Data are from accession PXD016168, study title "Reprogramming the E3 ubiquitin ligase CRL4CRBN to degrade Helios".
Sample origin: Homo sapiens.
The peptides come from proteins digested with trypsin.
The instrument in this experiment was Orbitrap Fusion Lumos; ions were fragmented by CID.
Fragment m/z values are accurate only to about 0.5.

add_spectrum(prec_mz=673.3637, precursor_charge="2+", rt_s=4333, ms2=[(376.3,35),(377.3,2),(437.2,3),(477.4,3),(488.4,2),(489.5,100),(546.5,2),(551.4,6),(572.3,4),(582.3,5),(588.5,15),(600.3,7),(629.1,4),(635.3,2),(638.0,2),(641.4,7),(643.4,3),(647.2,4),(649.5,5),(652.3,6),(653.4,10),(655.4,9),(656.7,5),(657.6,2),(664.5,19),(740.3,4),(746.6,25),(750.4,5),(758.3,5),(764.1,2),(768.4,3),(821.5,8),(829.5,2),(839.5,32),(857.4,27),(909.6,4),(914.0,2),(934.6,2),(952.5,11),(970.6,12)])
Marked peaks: 376.3 = y1 | 377.3 = y1+i | 437.2 = b4 | 489.5 = y2 | 572.3 = a5 | 582.3 = b5-H2O | 588.5 = y3 | 600.3 = b5 | 643.4 = a6 | 653.4 = b6-H2O | 664.5 = parent-H2O^2 | 740.3 = b7-H2O | 746.6 = y5 | 758.3 = b7 | 829.5 = a8 | 839.5 = b8-H2O | 857.4 = b8 | 909.6 = y6 | 952.5 = b9-H2O | 970.6 = b9
Top candidate: FSDSYASVIK(tmt) (0.99)
Modifications: a TMT 6/10/11-plex tag on K10 | Molecular formula: C59[13C]4H97N12[15N]O19 | Calculated monoisotopic mass: 1344.7128 Da | Intensity explained: 80% | Bonds covered: 5 of 9 | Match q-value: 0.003 | From protein: CTP synthase 1 (CTPS1, P17812) | Protein's organism: Homo sapiens | Observed mass: 1344.713 Da | Residues whose order the peaks leave open: F1-S4, A6-S7